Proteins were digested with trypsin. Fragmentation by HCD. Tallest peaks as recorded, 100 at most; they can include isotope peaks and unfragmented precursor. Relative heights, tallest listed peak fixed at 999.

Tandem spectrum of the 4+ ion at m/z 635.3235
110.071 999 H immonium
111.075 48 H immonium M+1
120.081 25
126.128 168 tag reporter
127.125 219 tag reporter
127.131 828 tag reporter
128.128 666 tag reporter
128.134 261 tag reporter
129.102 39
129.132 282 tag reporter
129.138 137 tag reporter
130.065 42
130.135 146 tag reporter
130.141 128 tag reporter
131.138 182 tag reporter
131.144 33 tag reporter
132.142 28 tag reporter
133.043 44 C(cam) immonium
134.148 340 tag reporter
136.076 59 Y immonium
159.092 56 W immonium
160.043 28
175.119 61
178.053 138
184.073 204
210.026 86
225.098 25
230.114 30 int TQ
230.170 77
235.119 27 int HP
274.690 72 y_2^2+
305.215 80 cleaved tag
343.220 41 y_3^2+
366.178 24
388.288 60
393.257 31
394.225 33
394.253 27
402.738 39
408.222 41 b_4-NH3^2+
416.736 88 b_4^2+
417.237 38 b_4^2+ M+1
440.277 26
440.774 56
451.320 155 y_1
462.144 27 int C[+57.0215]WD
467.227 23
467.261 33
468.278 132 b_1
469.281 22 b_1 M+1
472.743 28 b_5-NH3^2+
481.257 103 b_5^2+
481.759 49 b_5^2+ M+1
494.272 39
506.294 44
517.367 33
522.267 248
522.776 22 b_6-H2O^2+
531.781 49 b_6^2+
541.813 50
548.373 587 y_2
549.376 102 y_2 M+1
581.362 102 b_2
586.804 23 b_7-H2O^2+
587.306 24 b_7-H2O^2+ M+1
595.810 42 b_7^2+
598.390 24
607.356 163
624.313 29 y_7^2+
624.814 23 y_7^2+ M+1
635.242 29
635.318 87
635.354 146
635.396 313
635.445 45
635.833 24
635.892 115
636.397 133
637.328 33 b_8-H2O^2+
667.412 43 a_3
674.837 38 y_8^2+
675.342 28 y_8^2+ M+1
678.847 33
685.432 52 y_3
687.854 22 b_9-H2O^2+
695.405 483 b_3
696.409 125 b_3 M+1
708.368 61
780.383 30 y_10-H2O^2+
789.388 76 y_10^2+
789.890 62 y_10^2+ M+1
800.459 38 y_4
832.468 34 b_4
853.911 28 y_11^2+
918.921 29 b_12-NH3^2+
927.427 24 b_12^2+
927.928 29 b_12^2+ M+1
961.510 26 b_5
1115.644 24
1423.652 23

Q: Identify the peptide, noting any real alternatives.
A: {"[+304.2071]-YINHETQTTC[+57.0215]WDHPK[+304.2071]": "almost certain, 99%"}

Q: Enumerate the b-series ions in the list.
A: b1, b2, b3, b4, b5, b6, b7 and b12.

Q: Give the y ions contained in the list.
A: y1, y2, y3, y4, y7, y8, y10 and y11.